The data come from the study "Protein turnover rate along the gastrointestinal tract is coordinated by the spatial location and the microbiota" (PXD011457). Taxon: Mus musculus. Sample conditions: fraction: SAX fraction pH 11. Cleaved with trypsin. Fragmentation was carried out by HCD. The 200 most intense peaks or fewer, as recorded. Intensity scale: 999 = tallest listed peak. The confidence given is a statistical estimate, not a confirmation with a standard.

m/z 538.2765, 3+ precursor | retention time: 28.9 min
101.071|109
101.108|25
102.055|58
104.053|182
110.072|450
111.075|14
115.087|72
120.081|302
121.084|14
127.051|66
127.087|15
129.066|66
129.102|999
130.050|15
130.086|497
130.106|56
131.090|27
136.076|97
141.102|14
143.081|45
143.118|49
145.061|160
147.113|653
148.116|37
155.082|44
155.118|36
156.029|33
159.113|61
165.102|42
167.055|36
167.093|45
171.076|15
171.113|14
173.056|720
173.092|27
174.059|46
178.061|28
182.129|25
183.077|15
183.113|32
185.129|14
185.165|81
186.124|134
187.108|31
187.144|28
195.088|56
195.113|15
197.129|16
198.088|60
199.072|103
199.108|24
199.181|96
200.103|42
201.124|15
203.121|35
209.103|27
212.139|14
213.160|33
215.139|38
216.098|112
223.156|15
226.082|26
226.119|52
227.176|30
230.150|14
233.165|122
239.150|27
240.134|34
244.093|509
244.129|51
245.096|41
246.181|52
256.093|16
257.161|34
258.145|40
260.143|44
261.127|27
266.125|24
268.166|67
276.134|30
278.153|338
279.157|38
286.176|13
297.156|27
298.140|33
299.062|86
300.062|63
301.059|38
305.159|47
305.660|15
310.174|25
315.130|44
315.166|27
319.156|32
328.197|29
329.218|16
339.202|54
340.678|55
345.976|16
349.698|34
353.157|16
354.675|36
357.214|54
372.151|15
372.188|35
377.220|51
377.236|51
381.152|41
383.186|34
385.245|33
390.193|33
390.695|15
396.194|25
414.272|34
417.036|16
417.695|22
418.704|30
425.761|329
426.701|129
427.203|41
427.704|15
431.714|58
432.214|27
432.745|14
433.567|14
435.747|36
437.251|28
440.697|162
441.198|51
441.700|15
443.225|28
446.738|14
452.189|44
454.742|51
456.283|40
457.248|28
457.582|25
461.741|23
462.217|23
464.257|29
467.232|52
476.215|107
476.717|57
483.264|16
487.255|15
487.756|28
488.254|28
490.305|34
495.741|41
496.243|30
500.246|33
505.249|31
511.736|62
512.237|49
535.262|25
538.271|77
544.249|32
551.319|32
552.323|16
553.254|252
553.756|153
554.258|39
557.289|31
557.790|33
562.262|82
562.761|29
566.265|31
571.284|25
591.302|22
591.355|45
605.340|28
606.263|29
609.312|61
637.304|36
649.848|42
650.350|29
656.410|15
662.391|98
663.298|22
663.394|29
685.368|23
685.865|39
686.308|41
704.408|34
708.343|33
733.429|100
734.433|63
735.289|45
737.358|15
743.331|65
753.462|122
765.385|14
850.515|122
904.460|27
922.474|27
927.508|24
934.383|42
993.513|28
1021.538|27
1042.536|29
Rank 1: DGAAGKADGHAATLVMK
Confidence in the match: 0.99
Lower-ranked matches: none close
Mods: none | Precursor mass error: +2.3 ppm | Share of listed intensity explained: 64% | Bonds covered: 15 of 16 | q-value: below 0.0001 | Protein: Conserved oligomeric Golgi complex subunit 7 (Cog7, Q3UM29) | Species: Mus musculus | Stretches of unproven order: D1-G2
Assigned peaks: 129.10 -> y1-H2O | 173.06 -> b2 | 147.11 -> y1 | 244.09 -> b3 | 130.09 -> y1-NH3 | 110.07 -> imm. H | 278.15 -> y2 | 553.25 -> b13-H2O^2+ | 104.05 -> imm. M | 440.70 -> b10^2+ | 145.06 -> a2 | 553.76 -> b13-H2O^2+ isotope | 186.12 -> internal-GK | 216.10 -> a3 | 101.07 -> internal-GA-CO | 476.22 -> b11^2+ | 733.43 -> y7 | 662.39 -> y6 | 562.26 -> b13^2+ | 185.17 -> internal-LV-CO | 538.27 -> prec^3+ | 115.09 -> internal-AA-CO | 268.17 -> internal-ATL-H2O | 129.07 -> internal-GA | 743.33 -> b9 | 734.43 -> y7 isotope | 511.74 -> b12^2+ | 476.72 -> b11^2+ isotope | 195.09 -> internal-GH | 130.11 -> y1-H2O isotope | 357.21 -> internal-AATL | 226.12 -> internal-AAT-H2O | 377.22 -> y3 | 244.13 -> internal-AAT | 441.20 -> b10^2+ isotope | 512.24 -> b12^2+ isotope | 174.06 -> b2 isotope | 591.36 -> y5 | 167.09 -> internal-GH-CO | 143.08 -> internal-AA | 155.08 -> internal-AT-H2O | 315.13 -> b4 | 260.14 -> y2-H2O | 200.10 -> internal-GAA | 649.85 -> y13^2+ | 381.15 -> internal-ADGH | 686.31 -> b8 | 245.10 -> b3 isotope | 554.26 -> b13-H2O^2+ 2nd isotope | 215.14 -> internal-TL | 279.16 -> y2 isotope | 148.12 -> y1 isotope | 435.75 -> y8^2+ | 372.19 -> internal-GKAD | 257.16 -> internal-AGK | 490.31 -> y4 | 500.25 -> b6 | 557.79 -> y11^2+ isotope | 213.16 -> internal-LV | 385.25 -> internal-ATLV | 557.29 -> y11^2+ | 464.26 -> y9^2+ | 562.76 -> b13^2+ isotope | 328.20 -> internal-AAGK | 663.39 -> y6 isotope | 1042.54 -> y10 | 650.35 -> y13^2+ isotope | 457.25 -> y14^3+ | 187.14 -> internal-TL-CO | 315.17 -> internal-KAD | 261.13 -> y2-NH3 | 209.10 -> internal-HA | 131.09 -> y1-NH3 isotope | 173.09 -> internal-AT | 226.08 -> b3-H2O | 457.58 -> y14^3+ isotope | 101.11 -> imm. K | 571.28 -> b7 | 927.51 -> y9 | 266.13 -> internal-GHA | 685.37 -> y14^2+ | 197.13 -> internal-TL-H2O | 441.70 -> b10^2+ 2nd isotope | 372.15 -> b5 | 111.08 -> imm. H isotope | 286.18 -> internal-ATL